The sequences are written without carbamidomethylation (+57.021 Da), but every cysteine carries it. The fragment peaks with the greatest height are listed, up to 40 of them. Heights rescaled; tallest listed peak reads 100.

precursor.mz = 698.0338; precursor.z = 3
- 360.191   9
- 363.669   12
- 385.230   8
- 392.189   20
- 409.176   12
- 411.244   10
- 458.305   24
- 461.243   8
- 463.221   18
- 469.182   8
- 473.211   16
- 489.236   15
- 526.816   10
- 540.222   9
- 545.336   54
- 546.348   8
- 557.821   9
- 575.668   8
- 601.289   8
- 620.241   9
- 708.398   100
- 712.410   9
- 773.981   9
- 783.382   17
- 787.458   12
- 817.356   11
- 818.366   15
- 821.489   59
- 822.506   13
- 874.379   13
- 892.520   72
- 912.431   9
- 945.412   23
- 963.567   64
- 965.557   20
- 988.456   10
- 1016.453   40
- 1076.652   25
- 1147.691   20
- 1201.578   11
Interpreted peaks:
ion	m/z
y4	458.305
y5 +S	545.336
y6 +Y	708.398
y7 +I	821.489
y7++	411.244
y8 +A	892.520
y9 +A	963.567
y10 +L	1076.652
y11 +A	1147.691
b3 +M[+15.9949]LV	360.191
b4 +E	489.236
b7 +PAC	817.356
b8 +G	874.379
b9 +A	945.412
b10 +A	1016.453
a4	461.243
a10	988.456
Putative IDs:
#1 M[+15.9949]LVEPACGAALAAIYSGLLR (99%)
Modified residues: oxidation on M1; Formula: C92H154N24O27S2; Theoretical neutral mass: 2091.0857 Da; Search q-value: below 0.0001; From protein: Serine dehydratase-like (SDSL, Q96GA7); Organism: Homo sapiens; Precursor neutral mass: 2091.080 Da

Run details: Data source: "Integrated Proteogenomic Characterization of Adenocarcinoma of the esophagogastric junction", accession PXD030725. The biological source of the sample is Homo sapiens. The sample: material: esophagogastric junction tissue. The enzyme used for digestion was trypsin. Instrument of acquisition: autoflex.